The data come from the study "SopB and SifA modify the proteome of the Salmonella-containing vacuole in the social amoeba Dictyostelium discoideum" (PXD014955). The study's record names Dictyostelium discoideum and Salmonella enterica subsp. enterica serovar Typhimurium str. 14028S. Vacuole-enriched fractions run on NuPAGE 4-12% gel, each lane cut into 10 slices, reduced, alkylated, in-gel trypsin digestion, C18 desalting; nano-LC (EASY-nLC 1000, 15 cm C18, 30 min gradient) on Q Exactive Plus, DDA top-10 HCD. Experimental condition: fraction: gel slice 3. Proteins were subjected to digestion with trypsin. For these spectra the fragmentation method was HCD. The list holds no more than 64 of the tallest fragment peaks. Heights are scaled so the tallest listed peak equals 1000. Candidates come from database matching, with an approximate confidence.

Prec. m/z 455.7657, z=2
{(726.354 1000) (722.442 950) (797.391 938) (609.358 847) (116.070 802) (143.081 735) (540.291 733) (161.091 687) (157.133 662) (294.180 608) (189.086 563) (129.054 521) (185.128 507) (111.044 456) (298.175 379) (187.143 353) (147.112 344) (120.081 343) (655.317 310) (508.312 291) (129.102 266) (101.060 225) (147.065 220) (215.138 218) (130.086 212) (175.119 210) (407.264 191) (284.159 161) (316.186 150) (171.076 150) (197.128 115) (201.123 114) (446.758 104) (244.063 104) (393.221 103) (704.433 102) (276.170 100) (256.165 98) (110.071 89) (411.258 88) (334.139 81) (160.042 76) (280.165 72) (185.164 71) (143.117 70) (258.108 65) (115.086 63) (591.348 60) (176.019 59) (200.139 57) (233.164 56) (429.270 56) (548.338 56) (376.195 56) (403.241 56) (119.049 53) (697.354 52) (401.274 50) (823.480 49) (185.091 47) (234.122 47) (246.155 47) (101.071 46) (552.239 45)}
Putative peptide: STLTTLFK (prob. 0.99)
Chemical formula: C42H71N9O13 | Error: -0.3 ppm | Matched intensity: 40% | Bonds covered: 6 of 7 | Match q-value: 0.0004 | Taxon: Dictyostelium discoideum | Residues whose order the peaks leave open: S1-T2
Explained peaks: y6 722.442; y5 609.358; a2 161.091; y2 294.180; b2 189.086; TLT-H2O internal 298.175; y1 147.112; imm. F 120.081; y4 508.312; y1-H2O 129.102; y1-NH3 130.086; y3 407.264; b3-H2O 284.159; TLT internal 316.186; b2-H2O 171.076; prec-H2O²⁺ 446.758; y6-H2O 704.433; y2-H2O 276.170; y5-H2O 591.348; LTTL internal 429.270; y7-H2O²⁺ 403.241